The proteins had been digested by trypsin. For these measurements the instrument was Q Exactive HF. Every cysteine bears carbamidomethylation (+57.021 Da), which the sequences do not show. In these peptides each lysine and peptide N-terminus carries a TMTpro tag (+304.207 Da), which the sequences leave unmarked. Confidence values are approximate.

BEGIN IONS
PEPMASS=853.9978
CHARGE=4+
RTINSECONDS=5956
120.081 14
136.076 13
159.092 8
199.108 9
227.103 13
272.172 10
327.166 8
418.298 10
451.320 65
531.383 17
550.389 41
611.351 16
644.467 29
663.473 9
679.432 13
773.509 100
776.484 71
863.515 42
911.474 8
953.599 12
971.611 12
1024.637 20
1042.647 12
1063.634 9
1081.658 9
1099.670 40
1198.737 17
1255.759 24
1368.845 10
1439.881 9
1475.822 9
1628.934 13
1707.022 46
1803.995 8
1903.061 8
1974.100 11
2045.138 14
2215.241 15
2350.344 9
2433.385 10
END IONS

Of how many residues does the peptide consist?
It contains 27 residues.

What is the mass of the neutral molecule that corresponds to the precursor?
The expression (m/z − 1.00728) × 4 evaluates to 3411.962 Da.

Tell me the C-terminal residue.
Residue: lysine (K).

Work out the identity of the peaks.
imm F (120.08), PT internal (199.11), EP internal (227.10), PTAG internal (327.17), b1 (418.30), y1 (451.32), b2 (531.38), y2 (550.39), b3 (644.47), y3 (679.43), b4 (773.51), y4 (776.48), y5 (863.52), b6-H2O (953.60), b6 (971.61), b7-H2O (1024.64), b7 (1042.65), y7 (1063.63), b8-H2O (1081.66), b8 (1099.67), b9 (1198.74), b10 (1255.76), b11 (1368.85), b12 (1439.88), y10 (1475.82), y13 (1804.00), y14 (1903.06), y15 (1974.10), y16 (2045.14), y18 (2215.24), b20 (2350.34), b21-H2O (2433.39)

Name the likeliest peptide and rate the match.
1) LLIEPTAGVGLAAVLSQHFQTVSPEVK [secure, 99%]

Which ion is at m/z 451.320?
The peak at m/z 451.320 belongs to y1, i.e. the last residue (K), charge 1+.